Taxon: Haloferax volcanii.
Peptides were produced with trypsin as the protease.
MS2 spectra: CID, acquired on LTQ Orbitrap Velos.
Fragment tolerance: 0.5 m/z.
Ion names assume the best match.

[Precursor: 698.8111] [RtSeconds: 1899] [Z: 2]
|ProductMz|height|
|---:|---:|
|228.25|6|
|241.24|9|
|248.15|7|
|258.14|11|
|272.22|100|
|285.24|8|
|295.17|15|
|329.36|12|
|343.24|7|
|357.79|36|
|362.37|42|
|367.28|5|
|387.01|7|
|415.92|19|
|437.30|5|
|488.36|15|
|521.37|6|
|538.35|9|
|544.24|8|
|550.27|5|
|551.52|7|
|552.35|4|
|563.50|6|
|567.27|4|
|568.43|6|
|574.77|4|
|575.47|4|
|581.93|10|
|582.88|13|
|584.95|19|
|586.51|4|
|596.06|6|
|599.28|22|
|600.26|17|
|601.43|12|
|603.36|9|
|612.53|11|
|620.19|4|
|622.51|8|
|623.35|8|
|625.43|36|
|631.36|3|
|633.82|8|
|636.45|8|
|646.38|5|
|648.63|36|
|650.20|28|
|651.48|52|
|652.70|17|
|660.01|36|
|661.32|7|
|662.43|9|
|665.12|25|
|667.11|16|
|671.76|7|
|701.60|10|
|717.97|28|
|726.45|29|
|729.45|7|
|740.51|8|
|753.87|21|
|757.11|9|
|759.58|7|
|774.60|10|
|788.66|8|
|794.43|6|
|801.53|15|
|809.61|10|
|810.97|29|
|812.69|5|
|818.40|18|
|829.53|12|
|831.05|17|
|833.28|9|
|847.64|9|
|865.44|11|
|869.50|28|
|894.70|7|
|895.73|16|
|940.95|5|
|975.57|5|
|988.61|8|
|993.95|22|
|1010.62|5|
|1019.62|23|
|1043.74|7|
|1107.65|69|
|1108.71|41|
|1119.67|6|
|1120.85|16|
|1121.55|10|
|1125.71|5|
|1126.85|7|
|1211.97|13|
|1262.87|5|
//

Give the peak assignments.
y2 (272.22), y4 (550.27), y5 (651.48), y10 (1121.55), b9 (1010.62), b10 (1125.71), y8-H2O (975.57), b2-H2O (258.14), b3-H2O (329.36), b7-NH3 (729.45), b8-H2O (829.53), b10-H2O (1107.65), a2 (248.15), b8 or y7-NH3 (847.64), b10-H2O 13C (1108.71)

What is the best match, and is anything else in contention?
QM[Oxidation]AGENVTYDPR
Confidence: 95%

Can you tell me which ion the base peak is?
The ion observed at m/z 272.22 is y2. It represents the last 2 residues (PR), charge 1+.

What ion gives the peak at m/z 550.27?
Peak at m/z 550.27, assigned y4: the last 4 residues (YDPR), charge 1+.

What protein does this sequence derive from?
Multicopper oxidase domain-containing protein (FQA18_08570, A0A558GBA0), residues 231 to 242.